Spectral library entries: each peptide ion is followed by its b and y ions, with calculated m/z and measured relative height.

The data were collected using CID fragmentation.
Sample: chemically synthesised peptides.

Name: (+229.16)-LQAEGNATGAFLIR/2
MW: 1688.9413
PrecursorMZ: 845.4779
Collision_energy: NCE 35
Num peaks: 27
288.203 3 y2
343.254 63 b1
389.235 3 y7(2+)
401.287 6 y3
471.313 48 b2
542.350 35 b3
548.355 11 y4
610.325 3 y12(2+)
619.393 19 y5
671.393 71 b4
674.354 8 y13(2+)
676.414 27 y6
728.414 21 b5
777.462 40 y7
848.499 11 y8
913.494 32 b7
962.542 13 y9
1014.542 29 b8
1019.563 100 y10
1071.563 10 b9
1142.600 27 b10
1148.606 53 y11
1219.643 63 y12
1289.669 21 b11
1347.702 63 y13
1402.753 23 b12
1515.837 45 b13

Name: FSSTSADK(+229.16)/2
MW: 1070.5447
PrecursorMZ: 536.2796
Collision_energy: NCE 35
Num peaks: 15
235.108 11 b2
322.140 3 b3
375.713 9 y5(2+)
376.276 36 y1
419.229 55 y6(2+)
423.187 20 b4
462.745 9 y7(2+)
491.303 100 y2
510.219 36 b5
562.340 77 y3
581.257 17 b6
649.372 55 y4
696.284 14 b7
750.419 15 y5
837.452 18 y6

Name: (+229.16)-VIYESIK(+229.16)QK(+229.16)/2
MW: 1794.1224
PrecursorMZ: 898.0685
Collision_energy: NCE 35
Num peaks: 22
329.239 33 b1
376.276 24 y1
442.323 40 b2
487.842 2 y4(2+)
504.334 21 y2
531.358 22 y5(2+)
595.879 6 y6(2+)
605.386 26 b3
646.405 13 b7(2+)
677.411 13 y7(2+)
710.434 20 b8(2+)
734.429 100 b4
821.461 64 b5
861.592 58 y3
934.545 13 b6
974.676 20 y4
1061.708 67 y5
1190.751 39 y6
1291.803 33 b7
1353.814 67 y7
1419.861 25 b8
1466.898 55 y8

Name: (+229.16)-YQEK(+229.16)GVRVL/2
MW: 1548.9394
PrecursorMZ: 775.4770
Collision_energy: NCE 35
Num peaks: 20
387.271 4 y3
393.234 8 b1
450.813 13 y6(2+)
486.340 2 y4
504.300 1 b4(2+)
521.292 6 b2
532.811 5 b5(2+)
543.361 8 y5
579.364 6 y8(2+)
582.345 7 b6(2+)
650.335 32 b3
660.395 85 b7(2+)
709.930 100 b8(2+)
900.619 34 y6
1007.593 5 b4
1029.662 7 y7
1064.614 4 b5
1157.720 11 y8
1163.682 7 b6
1319.784 1 b7

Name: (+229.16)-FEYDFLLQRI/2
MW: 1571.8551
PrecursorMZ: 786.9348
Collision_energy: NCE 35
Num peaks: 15
377.239 32 b1
416.262 11 y3
506.281 68 b2
529.346 16 y4
642.430 16 y5
669.345 37 b3
721.388 100 b9(2+)
789.498 11 y6
904.525 11 y7
931.440 32 b5
1044.524 47 b6
1067.588 37 y8
1157.608 32 b7
1196.631 26 y9
1285.667 16 b8

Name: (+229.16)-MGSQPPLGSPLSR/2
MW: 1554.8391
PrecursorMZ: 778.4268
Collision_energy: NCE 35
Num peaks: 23
262.151 1 y2
361.211 9 b1
418.232 8 b2
462.269 2 y9(2+)
472.288 9 y4
505.264 18 b3
559.320 3 y5
598.325 2 y12(2+)
616.341 10 y6
633.323 78 b4
729.425 6 y7
730.376 5 b5
826.478 13 y8
827.428 5 b6
923.531 100 y9
940.512 10 b7
997.534 7 b8
1051.589 8 y10
1084.566 16 b9
1138.621 6 y11
1195.643 21 y12
1294.703 3 b11
1381.735 5 b12

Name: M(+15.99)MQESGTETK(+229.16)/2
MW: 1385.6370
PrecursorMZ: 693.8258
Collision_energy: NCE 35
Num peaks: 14
376.276 43 y1
407.142 43 b3
477.323 100 y2
536.184 57 b4
554.788 43 y8(2+)
606.366 57 y3
623.216 57 b5
707.414 29 y4
764.435 100 y5
851.467 71 y6
910.328 14 b8
980.510 57 y7
1011.376 29 b9
1108.568 14 y8

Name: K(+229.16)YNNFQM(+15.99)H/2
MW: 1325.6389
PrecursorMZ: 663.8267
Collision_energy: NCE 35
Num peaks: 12
303.112 36 y2
431.171 14 y3
512.774 14 b6(2+)
521.328 21 b2
578.239 57 y4
586.292 71 b7(2+)
635.371 29 b3
749.414 29 b4
806.325 7 y6
896.483 64 b5
1024.541 100 b6
1171.577 79 b7

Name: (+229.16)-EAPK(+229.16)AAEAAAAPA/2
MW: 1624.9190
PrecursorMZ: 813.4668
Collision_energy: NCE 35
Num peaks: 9
400.219 1 y5
578.342 3 b7(2+)
613.861 6 b8(2+)
649.379 10 b9(2+)
671.336 1 y8
684.898 25 b10(2+)
720.417 100 b11(2+)
768.943 1 b12(2+)
1439.826 2 b11

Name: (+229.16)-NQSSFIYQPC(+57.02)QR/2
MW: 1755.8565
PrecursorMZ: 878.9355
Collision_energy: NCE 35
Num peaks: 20
303.178 2 y2
344.213 19 b1
463.208 3 y3
472.272 22 b2
559.304 2 b3
560.261 86 y4
646.336 25 b4
688.320 23 y5
793.404 53 b5
851.383 61 y6
906.488 65 b6
964.467 27 y7
1069.552 49 b7
1111.535 22 y8
1197.610 100 b8
1198.567 69 y9
1285.599 36 y10
1413.658 19 y11
1454.694 3 b10
1582.752 11 b11

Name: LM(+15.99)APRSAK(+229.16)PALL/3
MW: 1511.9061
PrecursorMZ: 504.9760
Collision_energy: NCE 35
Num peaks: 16
245.186 4 y2
261.127 5 b2
332.164 4 b3
372.197 2 b7(2+)
413.276 22 y4
429.217 1 b4
464.805 2 y7(2+)
542.856 2 y8(2+)
550.826 81 b8(2+)
585.318 2 b5
591.382 26 y9(2+)
599.352 2 b9(2+)
626.901 100 y10(2+)
634.871 33 b10(2+)
691.413 46 b11(2+)
700.418 15 y11(2+)

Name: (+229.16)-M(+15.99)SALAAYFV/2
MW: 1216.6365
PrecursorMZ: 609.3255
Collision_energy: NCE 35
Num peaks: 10
265.155 44 y2
428.218 18 y3
499.255 10 y4
535.275 3 b3
570.292 8 y5
648.359 13 b4
683.376 3 y6
719.396 15 b5
790.433 67 b6
953.496 100 b7

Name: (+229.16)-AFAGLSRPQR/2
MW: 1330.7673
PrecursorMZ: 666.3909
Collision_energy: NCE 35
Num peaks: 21
301.207 40 b1
400.230 100 y3
407.238 4 y7(2+)
442.757 8 y8(2+)
448.276 56 b2
466.779 60 b7(2+)
515.306 12 b8(2+)
516.291 28 y9(2+)
519.313 48 b3
556.331 16 y4
576.334 40 b4
579.335 100 b9(2+)
643.363 48 y5
689.418 36 b5
756.448 12 y6
776.450 28 b6
813.469 32 y7
884.506 16 y8
932.552 96 b7
1031.574 24 y9
1157.663 84 b9